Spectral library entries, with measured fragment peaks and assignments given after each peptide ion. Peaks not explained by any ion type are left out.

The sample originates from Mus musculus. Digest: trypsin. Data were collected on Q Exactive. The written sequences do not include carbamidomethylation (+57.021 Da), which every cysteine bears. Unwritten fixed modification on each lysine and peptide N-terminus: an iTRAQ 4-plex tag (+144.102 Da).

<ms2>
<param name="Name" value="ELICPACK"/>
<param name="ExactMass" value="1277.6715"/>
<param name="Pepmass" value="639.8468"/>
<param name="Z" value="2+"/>
<mz>133.043 145.108 246.156 274.152 291.215 387.236 434.215 451.247 500.322 619.336 779.363</mz>
<intensity>12 63 17 27 100 35 69 28 13 53 24</intensity>
<ann>"C(cam) immonium" "intact tag" "a1" "b1" "y1" "b2" "y2-NH3" "y2" "b3" "y4" "y5"</ann>
</ms2>
How sure: fairly confident, 90%

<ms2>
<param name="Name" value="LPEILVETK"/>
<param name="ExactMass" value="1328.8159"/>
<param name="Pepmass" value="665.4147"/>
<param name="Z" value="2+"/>
<mz>145.108 199.108 199.181 213.160 227.103 227.176 230.198 243.134 258.193 291.215 326.243 340.187 356.218 374.253 392.263 453.271 456.293 484.289 503.295 521.306 552.339 569.378 597.374 620.374 681.385 710.458 733.460 846.542 975.594 1054.631 1072.638</mz>
<intensity>100 13 4 7 58 5 41 8 59 47 6 62 4 7 84 35 4 26 23 59 10 5 17 56 5 10 48 27 10 8 91</intensity>
<ann>"intact tag" "int PE-CO" "int IL-CO" "int LV" "int PE" "int IL" "a1" "int EI" "b1" "y1" "int ILV" "int PEI" "int EIL" "y2-H2O" "y2" "int PEIL" "a3" "b3" "y3-H2O" "y3" "int PEILV" "a4" "b4" "y4" "int PEILVE" "b5" "y5" "y6" "y7" "y8-H2O" "y8"</ann>
</ms2>
How sure: confident, 99%